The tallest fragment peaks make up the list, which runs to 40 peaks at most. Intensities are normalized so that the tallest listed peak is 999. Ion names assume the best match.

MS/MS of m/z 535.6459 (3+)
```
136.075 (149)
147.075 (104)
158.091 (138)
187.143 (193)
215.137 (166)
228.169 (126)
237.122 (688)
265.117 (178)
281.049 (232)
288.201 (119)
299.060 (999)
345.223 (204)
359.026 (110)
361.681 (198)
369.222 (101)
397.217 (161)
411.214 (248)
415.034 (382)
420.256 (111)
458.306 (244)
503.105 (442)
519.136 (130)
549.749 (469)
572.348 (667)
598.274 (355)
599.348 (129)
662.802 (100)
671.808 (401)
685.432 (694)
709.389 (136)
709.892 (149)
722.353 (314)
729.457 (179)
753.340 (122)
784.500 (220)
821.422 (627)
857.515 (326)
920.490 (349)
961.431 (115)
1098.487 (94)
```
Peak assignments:
ion	m/z
y1-17	158.091
a2	228.169
y3	345.223
b6^2	361.681
b7^2	411.214
y4	458.306
y5	572.348
y6	685.432
b6	722.353
y7	784.500
b7	821.422
b8	920.490
Top candidate: [+57.0215]-VVQHSNVVINLIGR
ID confidence: unlikely, 15%
Could also be: VVQH[+57.0215]SNVVINLIGR, unlikely, 15%
The doubt is over which residue is modified.
Precursor neutral mass: 1603.916 Da

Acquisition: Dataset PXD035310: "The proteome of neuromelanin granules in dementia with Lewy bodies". This sample is of Homo sapiens origin. Proteins were proteolysed with trypsin. Fragment spectra were generated by HCD and measured on Orbitrap Fusion Lumos.